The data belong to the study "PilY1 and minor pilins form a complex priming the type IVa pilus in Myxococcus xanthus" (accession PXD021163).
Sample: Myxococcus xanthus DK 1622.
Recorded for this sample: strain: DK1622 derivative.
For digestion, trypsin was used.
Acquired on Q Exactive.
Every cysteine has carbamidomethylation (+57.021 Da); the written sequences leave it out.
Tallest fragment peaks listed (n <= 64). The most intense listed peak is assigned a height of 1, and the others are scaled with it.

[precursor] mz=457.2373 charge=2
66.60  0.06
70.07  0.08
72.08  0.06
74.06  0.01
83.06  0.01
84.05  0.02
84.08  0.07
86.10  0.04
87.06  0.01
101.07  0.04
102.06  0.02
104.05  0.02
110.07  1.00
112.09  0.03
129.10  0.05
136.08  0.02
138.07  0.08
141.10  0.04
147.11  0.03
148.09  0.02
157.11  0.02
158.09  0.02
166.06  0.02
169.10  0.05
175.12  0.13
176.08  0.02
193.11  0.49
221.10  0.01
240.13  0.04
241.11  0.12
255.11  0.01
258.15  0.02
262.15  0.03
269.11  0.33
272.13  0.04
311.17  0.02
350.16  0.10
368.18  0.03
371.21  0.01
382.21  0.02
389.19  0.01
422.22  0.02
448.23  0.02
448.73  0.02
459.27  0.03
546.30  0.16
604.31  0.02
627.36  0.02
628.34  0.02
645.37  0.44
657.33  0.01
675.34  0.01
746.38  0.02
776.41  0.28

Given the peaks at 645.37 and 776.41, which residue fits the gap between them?
Observed 131.04, residue mass 131.04, matched to methionine (M).

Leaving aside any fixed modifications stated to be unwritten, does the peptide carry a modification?
None.

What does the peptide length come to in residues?
8 residues.

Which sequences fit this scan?
HMVSAVNR
Probability correct: 0.99

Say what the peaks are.
175.12  y1
459.27  y4
546.30  y5
645.37  y6
776.41  y7
269.11  b2
368.18  b3
157.11  y1-H2O
158.09  y1-NH3
272.13  y2-NH3
627.36  y6-H2O
628.34  y6-NH3
350.16  b3-H2O
241.11  a2
448.23  prec-H2O 2+
240.13  internal-VSA-H2O
258.15  internal-VSA
389.19  internal-MVSA
72.08  immonium V
87.06  immonium N
104.05  immonium M
110.07  immonium H
112.09  immonium R-NH3
448.73  prec-H2O 2+ M+1

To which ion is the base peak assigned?
m/z 110.07 represents immonium H, namely the immonium ion of histidine.

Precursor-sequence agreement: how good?
By calculation the m/z is 457.2373, which means an error of +0.1 ppm.

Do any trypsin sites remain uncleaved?
No, none.